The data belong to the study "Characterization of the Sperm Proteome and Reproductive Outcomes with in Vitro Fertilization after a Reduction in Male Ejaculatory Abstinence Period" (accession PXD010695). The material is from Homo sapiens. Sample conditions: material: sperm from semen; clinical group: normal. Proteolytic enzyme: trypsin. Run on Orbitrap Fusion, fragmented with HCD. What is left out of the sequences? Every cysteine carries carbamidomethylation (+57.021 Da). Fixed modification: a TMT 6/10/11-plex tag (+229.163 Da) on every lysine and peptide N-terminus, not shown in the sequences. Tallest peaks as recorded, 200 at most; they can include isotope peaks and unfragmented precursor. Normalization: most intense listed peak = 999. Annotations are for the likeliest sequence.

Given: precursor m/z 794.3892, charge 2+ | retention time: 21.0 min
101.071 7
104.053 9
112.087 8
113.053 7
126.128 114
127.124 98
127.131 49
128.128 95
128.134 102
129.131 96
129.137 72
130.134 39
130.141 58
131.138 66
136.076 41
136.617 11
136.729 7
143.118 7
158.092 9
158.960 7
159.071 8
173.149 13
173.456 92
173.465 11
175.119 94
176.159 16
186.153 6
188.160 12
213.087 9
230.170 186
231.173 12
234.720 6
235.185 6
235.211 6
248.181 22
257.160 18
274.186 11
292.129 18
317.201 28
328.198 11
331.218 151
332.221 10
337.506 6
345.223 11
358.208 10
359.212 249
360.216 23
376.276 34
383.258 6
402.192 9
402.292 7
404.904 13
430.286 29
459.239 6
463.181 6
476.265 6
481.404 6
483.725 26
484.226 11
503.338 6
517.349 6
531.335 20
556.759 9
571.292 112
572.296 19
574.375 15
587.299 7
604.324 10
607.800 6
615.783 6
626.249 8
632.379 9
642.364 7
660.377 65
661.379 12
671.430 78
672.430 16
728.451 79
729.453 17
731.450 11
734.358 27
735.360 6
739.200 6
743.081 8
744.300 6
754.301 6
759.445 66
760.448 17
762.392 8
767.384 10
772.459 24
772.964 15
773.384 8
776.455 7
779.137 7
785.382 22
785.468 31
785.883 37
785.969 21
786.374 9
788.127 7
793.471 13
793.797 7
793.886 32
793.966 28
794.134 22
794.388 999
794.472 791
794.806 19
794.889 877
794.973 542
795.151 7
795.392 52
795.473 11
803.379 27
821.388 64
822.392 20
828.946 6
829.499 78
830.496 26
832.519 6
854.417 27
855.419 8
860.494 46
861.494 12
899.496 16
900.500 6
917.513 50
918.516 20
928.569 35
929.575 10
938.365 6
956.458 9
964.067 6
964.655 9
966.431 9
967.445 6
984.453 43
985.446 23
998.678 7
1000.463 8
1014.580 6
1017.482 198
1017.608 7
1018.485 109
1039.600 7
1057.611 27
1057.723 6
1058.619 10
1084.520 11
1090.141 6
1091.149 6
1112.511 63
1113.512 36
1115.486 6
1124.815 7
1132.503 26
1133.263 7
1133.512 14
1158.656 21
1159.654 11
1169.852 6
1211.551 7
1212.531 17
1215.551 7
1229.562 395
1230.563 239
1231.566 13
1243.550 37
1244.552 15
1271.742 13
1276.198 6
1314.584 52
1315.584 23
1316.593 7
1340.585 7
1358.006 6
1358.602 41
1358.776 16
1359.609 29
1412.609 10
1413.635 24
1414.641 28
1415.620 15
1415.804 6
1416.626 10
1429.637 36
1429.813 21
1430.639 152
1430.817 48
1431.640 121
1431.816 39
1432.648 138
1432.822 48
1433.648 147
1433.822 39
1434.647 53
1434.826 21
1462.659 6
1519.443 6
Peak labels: 175.119 is y1 +R; 274.186 is y2 +V; 345.223 is y3 +A; 476.265 is y4 +M; 604.324 is y5 +Q; 767.384 is y6 +Y; 854.417 is y7 +S; 1017.482 is y8 +Y; 1132.503 is y9 +D; 1229.562 is y10 +P; 359.212 is b1 +E; 571.292 is b3 +PD; 734.358 is b4 +Y; 821.388 is b5 +S; 984.453 is b6 +Y; 1112.511 is b7 +Q; 1243.550 is b8 +M; 1314.584 is b9 +A; 158.092 is y1-NH3; 257.160 is y2-NH3; 328.198 is y3-NH3; 459.239 is y4-NH3; 587.299 is y5-NH3; 1000.463 is y8-NH3; 1115.486 is y9-NH3; 1211.551 is y10-H2O; 1212.531 is y10-NH3; 803.379 is b5-H2O; 966.431 is b6-H2O; 331.218 is a1; 956.458 is a6; 1084.520 is a7; 1215.551 is a8; 785.382 is parent-H2O^2; 794.388 is parent^2; 213.087 is internal PD; 292.129 is internal YQ; 463.181 is internal PDYS; 626.249 is internal PDYSY; 754.301 is internal PDYSYQ; 101.071 is immonium Q; 104.053 is immonium M; 112.087 is immonium R-NH3; 136.076 is immonium Y; 230.170 is whole tag; 126.128 is reporter ion; 127.124 is reporter ion; 127.131 is reporter ion; 128.128 is reporter ion; 128.134 is reporter ion; 129.131 is reporter ion; 129.137 is reporter ion; 130.134 is reporter ion; 130.141 is reporter ion; 131.138 is reporter ion; 231.173 is whole tag+i; 332.221 is a1+i; 360.216 is b1+i; 572.296 is b3+i; 735.360 is b4+i; 785.883 is parent-H2O^2+i; 794.889 is parent^2+i; 795.392 is parent^2+2i; 822.392 is b5+i; 855.419 is y7+i; 1018.485 is y8+i; 1113.512 is b7+i; 1133.512 is y9+i; 1230.563 is y10+i; 1231.566 is y10+2i; 1244.552 is b8+i; 1315.584 is b9+i; 1316.593 is b9+2i
Top hit: EPDYSYQMAVR, very high
Precursor error: +2.3 ppm | Intensity explained: 57% | Backbone bonds with an ion: 10 of 10 | Species: Homo sapiens | Observed mass: 1586.764 Da | Order not fixed by the main ion series: none
Another precursor seems to contribute: SLTEVTGPPTK, 2+, precursor 794.47. Ions: 376.276 is y1; 430.286 is b2; 531.335 is b3; 574.375 is y3; 660.377 is b4; 671.430 is y4; 728.451 is y5; 759.445 is b5; 829.499 is y6; 860.494 is b6; 917.513 is b7; 928.569 is y7; 1057.611 is y8; 1158.656 is y9; 1271.742 is y10